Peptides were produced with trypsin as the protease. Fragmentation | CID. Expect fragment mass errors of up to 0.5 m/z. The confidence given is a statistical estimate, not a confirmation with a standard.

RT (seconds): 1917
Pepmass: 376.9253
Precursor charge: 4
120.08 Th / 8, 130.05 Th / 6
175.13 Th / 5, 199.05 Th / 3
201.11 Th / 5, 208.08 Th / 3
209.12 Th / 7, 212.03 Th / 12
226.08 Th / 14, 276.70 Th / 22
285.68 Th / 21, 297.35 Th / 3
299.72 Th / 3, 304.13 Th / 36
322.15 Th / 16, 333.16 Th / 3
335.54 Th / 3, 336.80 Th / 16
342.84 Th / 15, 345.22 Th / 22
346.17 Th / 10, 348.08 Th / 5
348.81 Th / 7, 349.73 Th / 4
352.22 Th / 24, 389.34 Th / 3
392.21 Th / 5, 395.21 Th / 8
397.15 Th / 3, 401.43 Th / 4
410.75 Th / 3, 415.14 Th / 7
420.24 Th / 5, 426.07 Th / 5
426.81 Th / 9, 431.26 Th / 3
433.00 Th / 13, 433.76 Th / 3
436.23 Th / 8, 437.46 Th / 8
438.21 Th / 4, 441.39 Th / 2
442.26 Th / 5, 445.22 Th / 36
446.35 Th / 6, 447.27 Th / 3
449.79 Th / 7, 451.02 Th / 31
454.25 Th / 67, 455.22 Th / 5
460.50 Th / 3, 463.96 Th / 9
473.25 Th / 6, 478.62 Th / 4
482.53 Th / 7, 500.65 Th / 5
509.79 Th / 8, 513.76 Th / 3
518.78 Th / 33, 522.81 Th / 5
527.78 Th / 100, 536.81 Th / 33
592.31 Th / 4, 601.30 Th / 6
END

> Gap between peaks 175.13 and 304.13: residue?
That is a gap of 129.00, so it matches glutamate (E) (residue mass 129.04).

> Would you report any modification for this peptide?
No, there is none to report.

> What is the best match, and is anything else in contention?
AHLEFSHSYEER
Posterior probability: 0.99

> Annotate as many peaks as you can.
y1 175.13, y2 304.13, y7++ 454.25, y8++ 527.78, b2 209.12, b3 322.15, b4 451.02, b4++ 226.08, b9++ 536.81, y8+++ or b9-H2O+++ 352.22, y9+++ or b10-H2O+++ 395.21, y3 or y10+++ 433.00, imm. F 120.08

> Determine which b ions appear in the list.
b2, b3, b4 and b9.

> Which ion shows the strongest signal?
The ion y8++ accounts for m/z 527.78: the last 8 residues (FSHSYEER), charge 2+.

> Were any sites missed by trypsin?
Zero.